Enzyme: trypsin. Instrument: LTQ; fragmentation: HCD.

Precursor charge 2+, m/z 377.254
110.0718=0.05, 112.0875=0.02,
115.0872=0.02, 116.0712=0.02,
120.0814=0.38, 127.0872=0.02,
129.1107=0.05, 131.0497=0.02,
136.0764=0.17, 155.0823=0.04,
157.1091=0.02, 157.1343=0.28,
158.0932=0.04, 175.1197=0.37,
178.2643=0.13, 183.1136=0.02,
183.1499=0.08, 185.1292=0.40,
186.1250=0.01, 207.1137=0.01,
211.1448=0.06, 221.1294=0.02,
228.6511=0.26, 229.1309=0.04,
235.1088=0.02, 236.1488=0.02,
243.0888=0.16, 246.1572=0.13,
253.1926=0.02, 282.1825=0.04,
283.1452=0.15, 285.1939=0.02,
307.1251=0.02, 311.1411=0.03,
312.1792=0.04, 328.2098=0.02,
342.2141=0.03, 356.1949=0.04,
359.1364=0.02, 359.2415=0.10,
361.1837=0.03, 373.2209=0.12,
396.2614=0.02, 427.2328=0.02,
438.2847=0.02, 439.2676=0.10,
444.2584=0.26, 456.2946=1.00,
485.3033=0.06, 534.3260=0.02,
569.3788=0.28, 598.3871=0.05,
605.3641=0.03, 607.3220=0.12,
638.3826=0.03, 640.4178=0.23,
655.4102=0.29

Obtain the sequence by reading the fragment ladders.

At charge 2+, a precursor m/z of 377.254 gives a neutral mass of 752.493 Da.

y-ion series, C-terminus onward, starting at 19.018 (water plus a proton):
y1 175.1197: +156.1019 = R
y2 246.1572: +71.0375 = A
y3 359.2415: +113.0843 = L/I
y4 456.2946: +97.0531 = P
y5 569.3788: +113.0842 = L/I
y6 640.4178: +71.0390 = A
Delta mass, final y ion to intact peptide (MH+): 113.08 = L/I

Assigned peptide LALPLAR, theoretical mass 752.491 Da. The masses do not tell L from I, so that choice is not read from the ladders.

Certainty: 0.95
Close rivals: IALPLAR (prob. 0.05)
Assignments (top candidate): y1 (175.12); y2 (246.16); y3 (359.24); y4 (456.29); y4^2+ (228.65); y5 (569.38); y5^2+ (285.19); y6 (640.42); b2 (185.13); y1-H2O (157.11); y1-NH3 (158.09); y2-NH3 (229.13); y3-NH3 (342.21); y4-H2O (438.28); y4-NH3 (439.27); a2 (157.13); int LP-CO (183.15); int LP (211.14); int ALP (282.18); imm(R-NH3) (112.09)